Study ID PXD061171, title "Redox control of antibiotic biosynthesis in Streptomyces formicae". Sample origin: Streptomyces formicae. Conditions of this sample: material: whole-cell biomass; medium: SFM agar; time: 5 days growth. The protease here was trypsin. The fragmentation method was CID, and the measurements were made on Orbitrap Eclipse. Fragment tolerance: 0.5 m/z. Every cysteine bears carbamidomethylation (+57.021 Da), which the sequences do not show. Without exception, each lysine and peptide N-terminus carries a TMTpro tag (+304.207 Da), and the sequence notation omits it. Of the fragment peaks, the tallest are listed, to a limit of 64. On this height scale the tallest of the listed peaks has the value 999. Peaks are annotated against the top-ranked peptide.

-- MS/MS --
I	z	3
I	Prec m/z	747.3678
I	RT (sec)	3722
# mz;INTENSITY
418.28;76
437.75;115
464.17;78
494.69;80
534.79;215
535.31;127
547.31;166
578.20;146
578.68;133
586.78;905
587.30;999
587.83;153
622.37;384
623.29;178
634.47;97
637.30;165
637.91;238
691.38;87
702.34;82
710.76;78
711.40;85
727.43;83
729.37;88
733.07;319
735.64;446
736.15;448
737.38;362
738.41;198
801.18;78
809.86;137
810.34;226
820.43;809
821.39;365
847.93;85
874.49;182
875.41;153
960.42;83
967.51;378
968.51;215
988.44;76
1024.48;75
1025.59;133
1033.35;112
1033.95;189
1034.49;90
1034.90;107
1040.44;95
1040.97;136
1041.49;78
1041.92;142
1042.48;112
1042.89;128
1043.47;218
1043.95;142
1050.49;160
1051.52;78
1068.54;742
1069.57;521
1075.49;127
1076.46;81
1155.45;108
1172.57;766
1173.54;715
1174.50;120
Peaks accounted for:
m/z 464.17: y4
m/z 622.37: y6
m/z 737.38: y7
m/z 874.49: y8
m/z 437.75: y8²⁺
m/z 988.44: y9
m/z 494.69: y9²⁺
m/z 1075.49: y10
m/z 1172.57: y11
m/z 586.78: y11²⁺
m/z 637.30: y12²⁺
m/z 710.76: y13²⁺
m/z 418.28: b1
m/z 547.31: b2
m/z 634.47: b3
m/z 691.38: b4
m/z 820.43: b5
m/z 967.51: b6
m/z 1068.54: b7
m/z 809.86: b12²⁺
m/z 1024.48: b17-H2O²⁺
m/z 623.29: y6 iso1
m/z 738.41: y7 iso1
m/z 821.39: b5 iso1
m/z 968.51: b6 iso1
m/z 1069.57: b7 iso1
m/z 1076.46: y10 iso1
m/z 1173.54: y11 iso1
Likeliest peptide: LESGEFTPSNHDGTAAFR
ID confidence: near certain
PTMs: only the fixed ones
Calculated monoisotopic mass: 2239.0830 Da
Precursor mass error: -0.6 ppm
Share of listed intensity explained: 56%
Protein's organism: Streptomyces formicae